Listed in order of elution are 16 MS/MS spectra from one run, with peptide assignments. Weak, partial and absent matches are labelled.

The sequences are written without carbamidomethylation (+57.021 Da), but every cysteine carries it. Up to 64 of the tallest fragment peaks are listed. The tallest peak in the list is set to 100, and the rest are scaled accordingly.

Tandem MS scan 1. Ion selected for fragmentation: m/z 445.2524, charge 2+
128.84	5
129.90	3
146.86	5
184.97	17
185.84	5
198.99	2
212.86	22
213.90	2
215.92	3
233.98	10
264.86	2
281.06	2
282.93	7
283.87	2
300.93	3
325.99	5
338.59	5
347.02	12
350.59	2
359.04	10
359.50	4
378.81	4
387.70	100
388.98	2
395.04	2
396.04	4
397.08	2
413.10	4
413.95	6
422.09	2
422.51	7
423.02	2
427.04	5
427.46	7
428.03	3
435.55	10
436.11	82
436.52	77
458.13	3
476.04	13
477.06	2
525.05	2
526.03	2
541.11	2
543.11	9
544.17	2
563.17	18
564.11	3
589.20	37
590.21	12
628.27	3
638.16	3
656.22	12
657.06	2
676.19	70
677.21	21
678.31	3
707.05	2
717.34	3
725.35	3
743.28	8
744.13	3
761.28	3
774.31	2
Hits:
- QTAIEVTK (low, 60%)
- anything else (low, 40%)
Measured neutral mass: 888.490 Da
Peak assignments: 146.86: y1 | 212.86: b2-NH3 | 282.93: b3-H2O | 300.93: b3 | 347.02: y3 | 396.04: b4-H2O | 436.11: parent-H2O^2+ | 458.13: y4-H2O | 476.04: y4 | 477.06: y4 isotope | 525.05: b5-H2O | 543.11: b5 | 544.17: b5 isotope | 589.20: y5 | 590.21: y5 isotope | 743.28: b7 | 744.13: b7 isotope | 761.28: y7

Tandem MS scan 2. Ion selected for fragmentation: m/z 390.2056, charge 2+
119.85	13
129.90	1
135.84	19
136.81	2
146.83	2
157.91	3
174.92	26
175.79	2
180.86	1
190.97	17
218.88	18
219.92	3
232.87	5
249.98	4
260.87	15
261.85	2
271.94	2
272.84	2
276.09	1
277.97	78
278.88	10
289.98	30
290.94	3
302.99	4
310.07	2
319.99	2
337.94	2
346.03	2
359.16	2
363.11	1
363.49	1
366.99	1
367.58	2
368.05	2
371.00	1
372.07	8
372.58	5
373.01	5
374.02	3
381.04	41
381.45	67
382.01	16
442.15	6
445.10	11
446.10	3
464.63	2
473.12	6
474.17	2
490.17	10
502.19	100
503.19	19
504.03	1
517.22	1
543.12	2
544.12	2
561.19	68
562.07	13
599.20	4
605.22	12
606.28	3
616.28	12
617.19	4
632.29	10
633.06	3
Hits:
- FAASIDR (medium, 65%)
- anything else (very low, 35%)
Measured neutral mass: 778.397 Da
Peak assignments: 157.91: y1-NH3 | 174.92: y1 | 190.97: a2 | 218.88: b2 | 289.98: y2 or b3 | 381.45: parent-H2O^2+ | 490.17: y4 or b5 | 561.19: y5 | 562.07: y5 isotope | 605.22: b6 | 606.28: b6 isotope | 632.29: y6

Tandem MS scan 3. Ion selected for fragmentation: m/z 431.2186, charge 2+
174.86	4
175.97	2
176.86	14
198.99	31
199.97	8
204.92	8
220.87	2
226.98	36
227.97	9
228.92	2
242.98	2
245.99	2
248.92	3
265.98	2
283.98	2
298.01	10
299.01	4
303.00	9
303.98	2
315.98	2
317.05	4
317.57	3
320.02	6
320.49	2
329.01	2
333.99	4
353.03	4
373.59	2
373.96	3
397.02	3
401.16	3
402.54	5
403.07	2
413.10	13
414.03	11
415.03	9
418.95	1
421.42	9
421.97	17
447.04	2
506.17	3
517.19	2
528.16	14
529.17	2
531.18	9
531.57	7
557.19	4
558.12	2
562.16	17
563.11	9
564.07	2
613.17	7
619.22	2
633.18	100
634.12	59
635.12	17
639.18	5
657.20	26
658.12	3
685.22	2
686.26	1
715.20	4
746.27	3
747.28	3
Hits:
- GFELMHK (fairly high, 90%)
Calculated monoisotopic mass: 860.4215 Da | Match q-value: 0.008 | Measured neutral mass: 860.423 Da | Order not fixed by the main ion series: G1-F2, L4-M5
Peak assignments: 176.86: a2 | 204.92: b2 | 283.98: y2 | 333.99: b3 | 397.02: y3-H2O | 421.97: parent-H2O^2+ | 528.16: y4 | 529.17: y4 isotope | 639.18: y5-H2O | 657.20: y5 | 658.12: y5 isotope | 715.20: b6

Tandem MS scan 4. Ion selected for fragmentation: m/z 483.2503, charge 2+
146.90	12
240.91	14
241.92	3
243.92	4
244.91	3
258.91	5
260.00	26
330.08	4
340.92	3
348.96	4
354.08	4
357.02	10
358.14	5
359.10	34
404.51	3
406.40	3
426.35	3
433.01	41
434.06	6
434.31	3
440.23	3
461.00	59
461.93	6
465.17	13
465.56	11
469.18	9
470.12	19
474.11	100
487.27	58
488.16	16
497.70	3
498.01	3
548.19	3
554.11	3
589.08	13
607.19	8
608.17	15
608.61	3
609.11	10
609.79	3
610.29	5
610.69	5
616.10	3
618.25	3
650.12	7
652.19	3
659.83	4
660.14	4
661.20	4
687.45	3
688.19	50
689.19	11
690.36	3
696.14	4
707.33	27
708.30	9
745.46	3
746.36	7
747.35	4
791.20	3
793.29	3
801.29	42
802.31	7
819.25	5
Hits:
- EEGYQVLK (fairly high, 95%)
Calculated monoisotopic mass: 964.4866 Da | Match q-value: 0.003 | Measured neutral mass: 964.486 Da | Order not fixed by the main ion series: G3-Y4
Peak assignments: 146.90: y1 | 240.91: b2-H2O | 258.91: b2 | 260.00: y2 | 359.10: y3 | 461.00: b4-H2O | 461.93: b4-H2O isotope | 469.18: y4-H2O | 470.12: y4-NH3 | 474.11: parent-H2O^2+ | 487.27: y4 | 488.16: y4 isotope | 589.08: b5-H2O | 607.19: b5 | 688.19: b6-H2O | 707.33: y6 | 708.30: y6 isotope | 801.29: b7-H2O

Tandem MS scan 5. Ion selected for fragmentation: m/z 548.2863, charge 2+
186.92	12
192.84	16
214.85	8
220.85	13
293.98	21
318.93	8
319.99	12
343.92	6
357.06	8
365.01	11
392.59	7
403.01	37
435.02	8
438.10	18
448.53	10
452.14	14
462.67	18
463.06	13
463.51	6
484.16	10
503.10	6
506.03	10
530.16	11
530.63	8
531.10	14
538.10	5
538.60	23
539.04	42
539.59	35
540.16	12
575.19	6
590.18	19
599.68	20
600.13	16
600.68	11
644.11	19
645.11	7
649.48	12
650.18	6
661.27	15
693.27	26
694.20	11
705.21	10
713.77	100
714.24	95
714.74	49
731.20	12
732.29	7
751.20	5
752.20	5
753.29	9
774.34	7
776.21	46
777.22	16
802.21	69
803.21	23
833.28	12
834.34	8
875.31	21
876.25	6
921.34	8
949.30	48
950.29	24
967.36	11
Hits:
- RMDGAISAFK (low, 55%)
- anything else (low, 45%)
Measured neutral mass: 1094.558 Da
Peak assignments: 293.98: y2 | 365.01: y3 | 403.01: b3 | 435.02: y4-NH3 | 452.14: y4 | 503.10: a5 | 531.10: b5 | 539.04: parent-H2O^2+ | 644.11: b6 | 645.11: b6 isotope | 693.27: y7 | 694.20: y7 isotope | 731.20: b7 | 732.29: b7 isotope | 774.34: a8 | 802.21: b8 | 803.21: b8 isotope | 949.30: b9 | 950.29: b9 isotope

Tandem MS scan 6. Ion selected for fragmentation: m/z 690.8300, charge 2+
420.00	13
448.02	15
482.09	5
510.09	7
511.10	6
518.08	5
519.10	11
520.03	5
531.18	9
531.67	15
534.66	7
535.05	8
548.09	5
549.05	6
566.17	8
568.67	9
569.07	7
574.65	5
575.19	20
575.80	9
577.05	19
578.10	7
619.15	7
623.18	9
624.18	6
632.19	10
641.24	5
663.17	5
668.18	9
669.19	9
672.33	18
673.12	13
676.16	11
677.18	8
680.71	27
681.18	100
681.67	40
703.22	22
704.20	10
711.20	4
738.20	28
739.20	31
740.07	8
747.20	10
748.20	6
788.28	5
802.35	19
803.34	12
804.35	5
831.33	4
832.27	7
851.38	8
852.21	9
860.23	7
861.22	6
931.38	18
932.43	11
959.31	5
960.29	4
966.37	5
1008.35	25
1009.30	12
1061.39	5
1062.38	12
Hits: no confident match
Measured neutral mass: 1379.645 Da

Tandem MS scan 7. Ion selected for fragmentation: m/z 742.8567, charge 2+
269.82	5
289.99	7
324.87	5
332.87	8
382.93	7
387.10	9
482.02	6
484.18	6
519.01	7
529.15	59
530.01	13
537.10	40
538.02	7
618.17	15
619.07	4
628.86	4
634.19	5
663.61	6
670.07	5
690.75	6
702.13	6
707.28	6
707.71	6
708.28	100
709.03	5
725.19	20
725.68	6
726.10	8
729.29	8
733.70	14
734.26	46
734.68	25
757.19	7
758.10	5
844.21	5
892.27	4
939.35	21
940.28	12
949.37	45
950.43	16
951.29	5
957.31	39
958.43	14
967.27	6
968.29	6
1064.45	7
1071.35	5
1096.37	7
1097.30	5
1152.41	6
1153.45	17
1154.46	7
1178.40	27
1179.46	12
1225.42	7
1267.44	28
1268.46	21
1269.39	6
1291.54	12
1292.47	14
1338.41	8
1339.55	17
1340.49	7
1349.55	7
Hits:
- AGFIESFDREDAK (low, 55%)
- anything else (low, 45%)
Measured neutral mass: 1483.699 Da
Peak assignments: 484.18: y8^2+ | 618.17: y5 | 619.07: y5 isotope | 707.28: y12^2+ | 733.70: parent-H2O^2+ | 734.68: parent-NH3^2+ | 967.27: y8 | 1096.37: y9 | 1097.30: y9 isotope | 1152.41: b10 | 1267.44: b11 | 1268.46: b11 isotope | 1338.41: b12 | 1339.55: y11-NH3 | 1340.49: y11-NH3 isotope

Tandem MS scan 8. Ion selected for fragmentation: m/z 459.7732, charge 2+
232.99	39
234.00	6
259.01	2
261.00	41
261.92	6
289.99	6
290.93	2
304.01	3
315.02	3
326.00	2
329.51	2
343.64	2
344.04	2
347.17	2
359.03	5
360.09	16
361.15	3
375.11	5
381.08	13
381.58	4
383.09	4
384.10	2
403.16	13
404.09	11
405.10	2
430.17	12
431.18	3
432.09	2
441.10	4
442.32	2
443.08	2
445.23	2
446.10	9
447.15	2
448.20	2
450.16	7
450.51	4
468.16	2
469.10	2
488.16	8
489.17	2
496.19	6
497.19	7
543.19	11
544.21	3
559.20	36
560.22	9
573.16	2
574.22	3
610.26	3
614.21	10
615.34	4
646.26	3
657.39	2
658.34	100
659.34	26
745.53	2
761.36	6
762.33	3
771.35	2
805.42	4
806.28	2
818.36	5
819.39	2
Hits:
- LFVINAGGK (low, 40%)
- anything else (low, 60%)
Measured neutral mass: 917.532 Da
Peak assignments: 232.99: a2 | 261.00: y3 or b2 | 315.02: y4-NH3 | 360.09: b3 | 361.15: b3 isotope | 403.16: y8^2+ | 445.23: a4 | 446.10: y5 | 447.15: y5 isotope | 559.20: y6 | 560.22: y6 isotope | 658.34: y7 | 659.34: y7 isotope | 805.42: y8 | 806.28: y8 isotope

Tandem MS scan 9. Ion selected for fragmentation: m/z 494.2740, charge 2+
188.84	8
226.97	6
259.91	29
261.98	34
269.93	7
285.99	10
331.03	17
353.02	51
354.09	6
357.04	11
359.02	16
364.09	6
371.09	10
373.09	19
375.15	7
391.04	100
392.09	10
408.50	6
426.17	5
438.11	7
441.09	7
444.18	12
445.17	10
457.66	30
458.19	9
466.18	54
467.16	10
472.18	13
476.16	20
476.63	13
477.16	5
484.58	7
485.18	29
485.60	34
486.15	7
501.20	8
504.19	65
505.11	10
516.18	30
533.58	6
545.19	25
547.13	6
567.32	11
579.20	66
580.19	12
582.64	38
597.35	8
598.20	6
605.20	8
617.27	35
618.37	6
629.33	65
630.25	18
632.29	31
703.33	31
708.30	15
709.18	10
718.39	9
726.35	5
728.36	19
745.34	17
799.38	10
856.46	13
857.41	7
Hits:
- ELQLLESR (medium, 70%)
- anything else (very low, 30%)
Measured neutral mass: 986.533 Da
Peak assignments: 261.98: y2 | 353.02: b3-H2O | 371.09: b3 | 373.09: y3-H2O or y6^2+ | 391.04: y3 | 392.09: y3 isotope | 466.18: b4-H2O | 485.60: parent-H2O^2+ | 504.19: y4 | 505.11: y4 isotope | 597.35: b5 | 617.27: y5 | 618.37: y5 isotope | 708.30: b6-H2O | 726.35: b6 | 728.36: y6-NH3 | 745.34: y6

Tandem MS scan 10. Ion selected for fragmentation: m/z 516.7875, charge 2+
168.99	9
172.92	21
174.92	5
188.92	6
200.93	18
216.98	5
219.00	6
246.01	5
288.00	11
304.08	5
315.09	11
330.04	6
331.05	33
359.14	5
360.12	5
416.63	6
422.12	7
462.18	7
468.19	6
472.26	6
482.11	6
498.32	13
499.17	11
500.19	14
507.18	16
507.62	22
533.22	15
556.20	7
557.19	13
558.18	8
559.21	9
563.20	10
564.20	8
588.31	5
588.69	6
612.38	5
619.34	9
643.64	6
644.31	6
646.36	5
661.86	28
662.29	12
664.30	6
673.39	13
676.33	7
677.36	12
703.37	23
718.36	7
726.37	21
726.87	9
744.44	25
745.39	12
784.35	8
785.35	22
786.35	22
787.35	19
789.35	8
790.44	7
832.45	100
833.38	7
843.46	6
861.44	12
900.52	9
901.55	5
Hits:
- TVEGLAFAPK (fairly high, 90%)
Calculated monoisotopic mass: 1031.5651 Da | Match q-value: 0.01 | Measured neutral mass: 1031.560 Da | Order not fixed by the main ion series: T1-V2, P9-K10
Peak assignments: 200.93: b2 | 315.09: y3 | 330.04: b3 | 359.14: a4 | 416.63: y8^2+ | 462.18: y4 | 482.11: b5-H2O | 500.19: b5 | 507.62: parent-H2O^2+ | 533.22: y5 | 646.36: y6 | 703.37: y7 | 718.36: b7 | 789.35: b8 | 832.45: y8 | 833.38: y8 isotope

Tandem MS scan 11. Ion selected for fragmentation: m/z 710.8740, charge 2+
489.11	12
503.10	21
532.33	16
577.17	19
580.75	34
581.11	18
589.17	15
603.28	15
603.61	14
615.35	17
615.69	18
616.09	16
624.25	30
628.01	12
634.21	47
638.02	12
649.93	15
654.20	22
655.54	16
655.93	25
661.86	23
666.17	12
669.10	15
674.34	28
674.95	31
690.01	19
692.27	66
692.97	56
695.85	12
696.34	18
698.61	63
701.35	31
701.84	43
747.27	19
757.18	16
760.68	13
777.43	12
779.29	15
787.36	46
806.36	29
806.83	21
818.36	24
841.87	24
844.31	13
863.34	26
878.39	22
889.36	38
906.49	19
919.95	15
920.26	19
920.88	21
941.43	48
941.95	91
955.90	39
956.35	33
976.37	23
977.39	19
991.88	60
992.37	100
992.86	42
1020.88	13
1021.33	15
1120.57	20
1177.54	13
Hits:
- FDVAVAAIGTTEAR (medium, 80%)
- anything else (very low, 20%)
Measured neutral mass: 1419.733 Da
Peak assignments: 532.33: b5 | 577.17: y5 | 603.28: b6 | 634.21: y6 | 674.34: b7 | 701.84: parent-H2O^2+ | 747.27: y7 | 787.36: b8 | 818.36: y8 | 844.31: b9 | 889.36: y9

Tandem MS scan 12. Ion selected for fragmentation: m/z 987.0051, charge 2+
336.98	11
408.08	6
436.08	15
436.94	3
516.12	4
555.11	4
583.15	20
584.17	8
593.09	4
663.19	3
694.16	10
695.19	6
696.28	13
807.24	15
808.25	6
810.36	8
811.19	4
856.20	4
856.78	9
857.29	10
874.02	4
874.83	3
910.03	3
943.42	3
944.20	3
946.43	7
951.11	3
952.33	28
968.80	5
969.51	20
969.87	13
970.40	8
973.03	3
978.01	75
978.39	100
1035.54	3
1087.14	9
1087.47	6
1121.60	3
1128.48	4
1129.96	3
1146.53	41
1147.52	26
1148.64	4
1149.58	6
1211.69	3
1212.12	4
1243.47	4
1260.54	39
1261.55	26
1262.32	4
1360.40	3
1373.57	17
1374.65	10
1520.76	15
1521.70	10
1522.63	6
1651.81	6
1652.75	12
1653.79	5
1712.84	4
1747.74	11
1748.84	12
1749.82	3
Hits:
- QPQVFINPEILTSSDER (high, 99%)
Calculated monoisotopic mass: 1971.9902 Da | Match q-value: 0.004 | Measured neutral mass: 1971.996 Da | Order not fixed by the main ion series: Q1-P2, Q3-V4, P8-I10, S13-R17
Peak assignments: 336.98: b3-NH3 | 436.08: b4-NH3 | 436.94: b4-NH3 isotope | 516.12: y9-H2O^2+ | 583.15: b5-NH3 | 584.17: b5-NH3 isotope | 593.09: y5 | 694.16: y6 | 696.28: b6-NH3 | 807.24: y7 | 808.25: y7 isotope | 978.01: parent-H2O^2+ | 1035.54: b9-H2O | 1128.48: y10-H2O | 1146.53: y10 | 1147.52: y10 isotope | 1149.58: b10-NH3 | 1243.47: y11-NH3 | 1260.54: y11 | 1373.57: y12 | 1374.65: y12 isotope | 1520.76: y13 | 1521.70: y13 isotope | 1651.81: b15-H2O | 1652.75: b15-NH3 | 1653.79: b15-NH3 isotope | 1747.74: y15 | 1748.84: y15 isotope

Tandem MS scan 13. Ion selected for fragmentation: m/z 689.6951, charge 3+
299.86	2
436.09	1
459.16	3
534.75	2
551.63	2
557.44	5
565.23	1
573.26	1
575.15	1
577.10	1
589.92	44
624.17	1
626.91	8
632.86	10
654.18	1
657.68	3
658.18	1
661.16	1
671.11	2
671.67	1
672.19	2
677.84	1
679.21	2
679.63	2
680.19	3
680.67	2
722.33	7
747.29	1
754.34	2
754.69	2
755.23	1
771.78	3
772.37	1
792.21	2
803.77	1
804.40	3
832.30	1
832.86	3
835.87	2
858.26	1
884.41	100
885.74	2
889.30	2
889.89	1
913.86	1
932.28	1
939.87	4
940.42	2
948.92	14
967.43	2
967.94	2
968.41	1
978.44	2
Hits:
- STQHM(+15.99)KEAQAFLKFVTGK (very low, 35%)
- anything else (medium, 65%)
Measured neutral mass: 2066.063 Da
Peak assignments: 679.63: y6 | 832.86: b14^2+ | 939.87: y8

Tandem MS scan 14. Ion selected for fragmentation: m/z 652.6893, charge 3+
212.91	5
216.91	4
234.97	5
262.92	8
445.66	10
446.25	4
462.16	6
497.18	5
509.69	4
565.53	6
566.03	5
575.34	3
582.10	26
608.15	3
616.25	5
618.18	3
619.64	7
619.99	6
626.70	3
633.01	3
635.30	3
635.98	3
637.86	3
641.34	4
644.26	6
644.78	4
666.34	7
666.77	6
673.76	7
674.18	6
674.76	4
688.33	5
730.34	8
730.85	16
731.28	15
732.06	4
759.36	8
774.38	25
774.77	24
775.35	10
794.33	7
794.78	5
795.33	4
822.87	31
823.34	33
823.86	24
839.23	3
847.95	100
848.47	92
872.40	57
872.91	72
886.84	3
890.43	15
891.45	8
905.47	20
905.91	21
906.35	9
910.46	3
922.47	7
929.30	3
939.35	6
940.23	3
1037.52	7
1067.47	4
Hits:
- VLVGQLDEILARPDFDR (fairly high, 90%)
Calculated monoisotopic mass: 1955.0476 Da | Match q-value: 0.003 | Measured neutral mass: 1955.046 Da | Order not fixed by the main ion series: V1-L2, G4-Q5, L6-R17
Peak assignments: 497.18: b5 | 582.10: y15^3+ | 730.85: y12^2+ | 823.34: y14^2+ | 872.91: y15^2+

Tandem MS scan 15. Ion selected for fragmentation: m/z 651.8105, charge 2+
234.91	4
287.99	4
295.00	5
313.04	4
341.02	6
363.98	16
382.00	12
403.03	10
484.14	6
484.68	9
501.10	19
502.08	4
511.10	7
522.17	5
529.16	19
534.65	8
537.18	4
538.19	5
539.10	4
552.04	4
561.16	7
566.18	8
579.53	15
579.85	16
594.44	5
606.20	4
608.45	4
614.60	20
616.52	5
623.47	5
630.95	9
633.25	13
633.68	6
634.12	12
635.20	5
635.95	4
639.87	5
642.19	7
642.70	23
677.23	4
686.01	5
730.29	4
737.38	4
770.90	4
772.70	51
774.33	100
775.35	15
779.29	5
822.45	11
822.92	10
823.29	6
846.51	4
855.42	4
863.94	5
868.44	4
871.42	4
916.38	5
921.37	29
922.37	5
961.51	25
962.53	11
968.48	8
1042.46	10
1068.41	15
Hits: no reliable match
Measured neutral mass: 1301.606 Da

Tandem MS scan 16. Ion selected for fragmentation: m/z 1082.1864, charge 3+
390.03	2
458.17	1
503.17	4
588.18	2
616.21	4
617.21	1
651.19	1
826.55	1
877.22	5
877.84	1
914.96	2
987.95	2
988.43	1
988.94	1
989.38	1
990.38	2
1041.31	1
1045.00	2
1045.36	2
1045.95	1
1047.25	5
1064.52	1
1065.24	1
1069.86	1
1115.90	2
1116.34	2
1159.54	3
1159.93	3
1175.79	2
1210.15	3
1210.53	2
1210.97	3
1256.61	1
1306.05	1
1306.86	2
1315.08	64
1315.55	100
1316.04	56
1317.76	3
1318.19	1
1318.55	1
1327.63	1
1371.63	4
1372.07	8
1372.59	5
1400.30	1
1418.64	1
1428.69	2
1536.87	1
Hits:
- FELLIPITSAANPTACMSFNYHQDAFGTK (fairly high, 90%)
Calculated monoisotopic mass: 3243.5369 Da | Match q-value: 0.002 | Measured neutral mass: 3243.537 Da | Order not fixed by the main ion series: F1-E2, P6-I7, N12-K29
Peak assignments: 503.17: b4 | 616.21: b5 | 617.21: b5 isotope | 877.22: y24^3+ | 990.38: y27^3+ | 1045.36: y18^2+ | 1116.34: y20^2+ | 1159.93: y21^2+ | 1210.15: y22^2+ | 1315.55: y24^2+ | 1372.07: y25^2+

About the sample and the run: Sample source (organism): Rhizobium cf. leguminosarum. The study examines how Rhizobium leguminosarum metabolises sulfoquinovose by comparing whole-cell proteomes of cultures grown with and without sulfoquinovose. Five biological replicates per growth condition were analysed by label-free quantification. Whole-cell lysates in SDS buffer, acetone precipitation, urea/thiourea resuspension, TCEP reduction, chloroacetamide alkylation, overnight trypsin digestion, C18 StageTip cleanup; label-free DDA on LTQ Orbitrap Elite. Experimental condition: material: whole cell lysate; treatment: sulfoquinovose. Cleaved with trypsin. MS instrument: LTQ Orbitrap Elite | fragmentation: CID. Fragment m/z values are accurate only to about 0.5.